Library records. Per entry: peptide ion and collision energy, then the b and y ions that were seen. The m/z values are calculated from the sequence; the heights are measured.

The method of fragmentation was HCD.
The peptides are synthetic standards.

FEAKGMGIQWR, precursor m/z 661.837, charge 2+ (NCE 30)
175.119:0.08 y1+
277.118:0.32 b2+
348.155:0.10 b3+
361.198:0.05 y2+
476.250:0.03 b4+
488.263:0.28 y8++
489.257:0.07 y3+
523.782:0.45 y9++
533.272:0.05 b5+
588.303:0.11 y10++
602.341:0.03 y4+
659.362:0.25 y5+
664.312:0.04 b6+
790.403:0.14 y6+
834.418:0.01 b8+
847.424:1.00 y7+
962.476:0.01 b9+
975.519:0.16 y8+
1046.556:0.23 y9+
1175.599:0.01 y10+

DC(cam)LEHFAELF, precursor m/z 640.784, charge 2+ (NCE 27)
166.086:0.70 y1+
276.065:0.12 b2+
279.170:0.32 y2+
389.149:0.02 b3+
408.213:0.01 y3+
437.182:0.05 b7++
501.703:0.22 b8++
558.245:0.07 b9++
655.250:0.07 b5+
763.377:0.01 y6+
802.319:0.11 b6+
873.356:0.19 b7+
892.420:0.02 y7+
1002.399:1.00 b8+
1005.504:0.05 y8+
1115.483:0.36 b9+

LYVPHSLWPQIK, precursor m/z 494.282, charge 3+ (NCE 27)
147.113:0.05 y1+
260.197:0.03 y2+
277.155:0.22 b2+
305.671:0.02 b5++
485.308:0.20 y4+
504.785:0.45 y8++
553.311:1.00 y9++
602.846:0.43 y10++
671.388:0.08 y5+
684.377:0.23 y11++
784.472:0.05 y6+
871.504:0.14 y7+
1008.562:0.05 y8+
1105.615:0.06 y9+

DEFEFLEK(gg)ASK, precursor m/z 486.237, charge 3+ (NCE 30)
147.113:0.25 y1+
234.145:0.26 y2+
245.077:0.85 b2+
274.164:0.03 y4++
305.182:0.34 y3+
338.685:0.04 y5++
392.145:0.21 b3+
395.227:0.12 y6++
468.761:0.19 y7++
521.188:0.25 b4+
533.282:0.03 y8++
547.320:0.60 y4+
606.817:0.17 y9++
612.283:0.03 b9++
668.256:0.12 b5+
676.362:1.00 y5+
789.446:0.53 y6+
936.515:0.72 y7+
1065.557:0.09 y8+

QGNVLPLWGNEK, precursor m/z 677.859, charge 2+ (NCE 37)
147.113:0.10 y1+
186.087:0.21 b2+
276.155:0.09 y2+
300.130:0.34 b3+
390.198:0.16 y3+
399.199:0.11 b4+
422.222:0.05 y7++
447.220:0.55 y4+
512.283:0.03 b5+
633.299:0.64 y5+
746.383:0.17 y6+
843.436:1.00 y7+
956.520:0.19 y8+
1055.588:0.02 y9+
1169.631:0.02 y10+
1226.653:0.01 y11+

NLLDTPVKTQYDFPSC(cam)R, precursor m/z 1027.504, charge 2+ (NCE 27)
175.119:0.07 y1+
228.134:0.29 b2+
341.218:0.17 b3+
422.182:0.03 y3+
456.245:0.13 b4+
519.234:0.25 y4+
557.293:0.16 b5+
651.301:0.03 y10++
666.303:1.00 y5+
749.361:0.30 y12++
753.414:0.04 b7+
781.330:0.09 y6+
799.885:0.53 y13++
857.399:0.11 y14++
881.509:0.03 b8+
913.941:0.21 y15++
944.393:0.09 y7+
970.483:0.04 y16++
982.557:0.06 b9+
1072.452:0.13 y8+
1110.615:0.05 b10+
1173.499:0.30 y9+
1273.679:0.02 b11+
1301.594:0.14 y10+
1388.706:0.37 b12+
1400.663:0.02 y11+
1497.715:0.50 y12+
1535.774:0.05 b13+
1598.763:0.08 y13+
1713.790:0.13 y14+

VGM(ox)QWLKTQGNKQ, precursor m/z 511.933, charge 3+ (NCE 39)
147.076:1.00 y1+
157.097:0.43 b2+
195.111:0.10 y3++
275.171:0.45 y2+
304.133:0.14 b3+
389.214:0.09 y3+
402.222:0.11 y7++
432.191:0.06 b4+
446.236:0.32 y4+
458.764:0.08 y8++
551.804:0.08 y9++
574.294:0.06 y5+
615.833:0.02 y10++
618.270:0.03 b5+
675.342:0.30 y6+
689.351:0.01 y11++
717.862:0.03 y12++
731.354:0.02 b6+
803.437:0.26 y7+
916.521:0.17 y8+
1102.600:0.09 y9+
1230.659:0.01 y10+

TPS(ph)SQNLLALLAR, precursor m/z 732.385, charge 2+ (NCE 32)
175.119:0.20 y1+
199.108:0.37 b2+
246.156:0.29 y2+
359.240:0.35 y3+
366.106:0.05 b3+
472.324:0.42 y4+
543.361:0.89 y5+
581.197:0.05 b5+
656.445:0.92 y6+
681.861:0.31 y12++
695.240:0.09 b6+
769.529:0.43 y7+
808.324:0.09 b7+
883.572:1.00 y8+
1011.631:0.24 y9+
1098.663:0.51 y10+
1265.661:0.18 y11+

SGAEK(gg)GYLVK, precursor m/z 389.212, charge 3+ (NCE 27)
145.061:0.74 b2+
147.113:0.82 y1+
180.136:0.02 y3++
216.098:0.24 b3+
246.181:0.58 y2+
261.668:0.03 y4++
294.143:0.04 b5++
345.140:0.15 b4+
359.265:0.45 y3+
411.248:0.10 y6++
475.769:0.10 y7++
511.287:0.53 y8++
522.329:0.23 y4+
539.798:0.10 y9++
579.350:1.00 y5+
587.278:0.05 b5+
644.300:0.03 b6+
821.488:0.18 y6+
920.447:0.04 b8+
950.531:0.06 y7+

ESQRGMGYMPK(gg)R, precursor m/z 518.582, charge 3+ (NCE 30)
175.119:0.07 y1+
217.082:0.02 b2+
257.658:0.19 y3++
323.179:0.07 y4++
417.257:0.02 y2+
455.198:0.02 b8++
514.310:1.00 y3+
645.350:0.24 y4+
669.332:0.07 y10++
689.304:0.04 b6+
712.848:0.09 y11++
746.325:0.12 b7+
808.413:0.09 y5+
865.435:0.08 y6+
909.388:0.24 b8+
1040.429:0.05 b9+

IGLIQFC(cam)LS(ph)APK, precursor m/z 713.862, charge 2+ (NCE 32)
147.113:0.04 y1+
171.113:0.24 b2+
244.166:0.25 y2+
284.197:1.00 b3+
315.203:0.08 y3+
397.281:0.11 b4+
482.201:0.06 y4+
572.267:0.02 y9++
672.408:0.02 b6+
755.316:0.06 y6+
832.439:0.01 b7+
902.384:0.21 y7+
1030.443:0.03 y8+
1143.527:0.08 y9+
1313.632:0.02 y11+